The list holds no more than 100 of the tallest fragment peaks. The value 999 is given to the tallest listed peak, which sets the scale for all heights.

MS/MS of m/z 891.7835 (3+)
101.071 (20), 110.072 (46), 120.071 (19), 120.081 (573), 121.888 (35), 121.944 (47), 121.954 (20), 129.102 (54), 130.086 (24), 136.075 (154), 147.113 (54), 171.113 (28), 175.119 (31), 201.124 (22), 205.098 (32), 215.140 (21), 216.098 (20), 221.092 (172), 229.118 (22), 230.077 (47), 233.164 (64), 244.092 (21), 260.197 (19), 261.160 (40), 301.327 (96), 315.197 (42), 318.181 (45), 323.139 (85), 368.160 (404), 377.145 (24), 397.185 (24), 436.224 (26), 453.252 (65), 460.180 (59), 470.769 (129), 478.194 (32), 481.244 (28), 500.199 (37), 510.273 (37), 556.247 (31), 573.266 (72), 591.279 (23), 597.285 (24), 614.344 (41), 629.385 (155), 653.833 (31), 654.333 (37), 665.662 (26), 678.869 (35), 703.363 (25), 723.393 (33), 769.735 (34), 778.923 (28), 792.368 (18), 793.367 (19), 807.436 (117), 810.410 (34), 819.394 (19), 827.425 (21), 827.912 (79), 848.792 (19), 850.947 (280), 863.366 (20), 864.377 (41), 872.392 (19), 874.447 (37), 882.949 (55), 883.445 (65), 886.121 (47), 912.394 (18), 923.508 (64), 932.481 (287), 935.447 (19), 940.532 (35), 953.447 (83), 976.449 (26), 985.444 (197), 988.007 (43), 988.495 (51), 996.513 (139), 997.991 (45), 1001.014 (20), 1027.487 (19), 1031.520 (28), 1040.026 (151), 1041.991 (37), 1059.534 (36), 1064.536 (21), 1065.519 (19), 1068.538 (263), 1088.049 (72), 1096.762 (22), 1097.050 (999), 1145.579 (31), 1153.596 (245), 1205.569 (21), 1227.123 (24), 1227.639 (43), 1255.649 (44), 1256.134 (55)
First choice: YGFLGGSQYSGSLESSIPVDVARQR [very strong, 99%]
Monoisotopic mass: 2672.3194 Da
Intensity explained: 67%
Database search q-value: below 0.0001
Protein: TBC1 domain family member 10B (Tbc1d10b, Q8BHL3)
Protein's organism: Mus musculus
Order taken from the database: Y1-G2, S12-L13, S15-I17, P18-D20, V21-Q24
Fragment annotation: immonium Q (101.071), immonium F (120.081), immonium Y (136.075), int LG (171.113), y1 (175.119), int SL (201.124), int GF (205.098), int SQ (216.098), b2 (221.092), int FL-CO (233.164), int FL (261.160), y5++ (315.197), int GFL (318.181), b3 (368.160), a4 (453.252), y8++ (470.769), b4 (481.244), y11++ (614.344), y5 (629.385), y12++ (678.869), y14++ (778.923), b8-H2O (792.368), y15++ (807.436), y16++ (850.947), y8-NH3 (923.508), y17++ (932.481), y8 (940.532), y18-NH3++ (988.007), y18++ (996.513), y19-NH3++ (1031.520), y19++ (1040.026), y20-H2O++ (1059.534), y20++ (1068.538), y21-H2O++ (1088.049), y21++ (1097.050), y22++ (1153.596), y23++ (1227.123)

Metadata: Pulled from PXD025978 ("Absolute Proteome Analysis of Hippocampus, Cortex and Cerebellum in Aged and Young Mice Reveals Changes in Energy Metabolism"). Sample origin: Mus musculus. Recorded for this sample: strain: C57BL/10J; extract: SDS lysate, MED FASP LysC and trypsin digest. Proteins were subjected to digestion with trypsin. Fragmentation: HCD; instrument: Q Exactive HF.